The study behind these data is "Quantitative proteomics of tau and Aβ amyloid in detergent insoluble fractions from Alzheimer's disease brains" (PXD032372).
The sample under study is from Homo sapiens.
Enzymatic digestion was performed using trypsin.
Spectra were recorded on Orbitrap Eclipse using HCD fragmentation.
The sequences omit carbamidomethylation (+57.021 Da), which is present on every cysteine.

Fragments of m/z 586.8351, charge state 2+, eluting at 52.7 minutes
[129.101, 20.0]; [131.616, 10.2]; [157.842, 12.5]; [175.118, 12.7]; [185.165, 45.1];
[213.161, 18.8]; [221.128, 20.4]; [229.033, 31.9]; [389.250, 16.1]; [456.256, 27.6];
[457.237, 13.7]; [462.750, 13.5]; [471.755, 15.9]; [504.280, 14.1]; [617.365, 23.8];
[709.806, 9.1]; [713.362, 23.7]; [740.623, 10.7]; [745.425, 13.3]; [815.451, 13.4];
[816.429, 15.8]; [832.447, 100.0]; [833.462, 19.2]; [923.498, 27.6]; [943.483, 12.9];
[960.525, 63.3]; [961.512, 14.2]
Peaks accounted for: 175.118 is y1 +R | 389.250 is y3 +TL | 504.280 is y4 +D | 617.365 is y5 +L | 745.425 is y6 +Q | 832.447 is y7 +S | 960.525 is y8 +Q | 213.161 is b2 +VL | 943.483 is y8-17 | 471.755 is y8-18^2 | 185.165 is a2
Peptide candidates:
1. VLQSQLDTLR 0.99
Modifications: none
Intensity explained: 54%
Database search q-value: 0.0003
Organism: Homo sapiens
Order taken from the database: V1-L2, T8-L9